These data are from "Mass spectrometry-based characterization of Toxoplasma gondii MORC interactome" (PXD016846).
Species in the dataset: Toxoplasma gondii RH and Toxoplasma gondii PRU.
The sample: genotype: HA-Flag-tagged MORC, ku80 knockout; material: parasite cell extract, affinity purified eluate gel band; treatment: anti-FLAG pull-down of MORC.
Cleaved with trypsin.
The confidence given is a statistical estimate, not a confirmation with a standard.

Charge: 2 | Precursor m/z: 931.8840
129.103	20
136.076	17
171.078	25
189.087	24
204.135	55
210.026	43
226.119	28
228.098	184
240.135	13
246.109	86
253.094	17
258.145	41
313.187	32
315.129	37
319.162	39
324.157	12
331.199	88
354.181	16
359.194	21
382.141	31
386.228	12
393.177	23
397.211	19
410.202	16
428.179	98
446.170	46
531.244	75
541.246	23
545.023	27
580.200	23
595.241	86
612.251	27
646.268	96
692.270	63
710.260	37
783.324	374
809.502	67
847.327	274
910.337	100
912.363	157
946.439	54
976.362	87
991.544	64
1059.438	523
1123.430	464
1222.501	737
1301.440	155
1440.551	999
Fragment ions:
m/z 204.14: y2
m/z 319.16: y3
m/z 595.24: y5
m/z 847.33: y7
m/z 976.36: y8
m/z 1123.43: y9
m/z 189.09: b2
m/z 246.11: b3
m/z 359.19: b4
m/z 129.10: y1-H2O
m/z 531.24: y5-CH4SO
m/z 646.27: y6-CH4SO
m/z 783.32: y7-CH4SO
m/z 1059.44: y9-CH4SO
m/z 1222.50: y10-CH4SO
m/z 171.08: b2-H2O
m/z 228.10: b3-H2O
m/z 331.20: a4
m/z 240.14: GIS-H2O internal
m/z 258.15: GIS internal
m/z 382.14: SMY internal
m/z 136.08: imm. Y
Potential peptides:
  STGISMYFEHDM[+15.9949]EDGK (very high)
Chemical formula: C78H115N19O30S2
Theoretical neutral mass: 1861.7499 Da
Matched intensity: 60%
Cleavages seen: 9 of 15
Source protein: Elongation factor 2, putative (BN1205_043820, B6KID3)
Location: 72-87
Stretches of unproven order: S1-T2, S5-Y7, H10-D11, M12-E13, G15-K16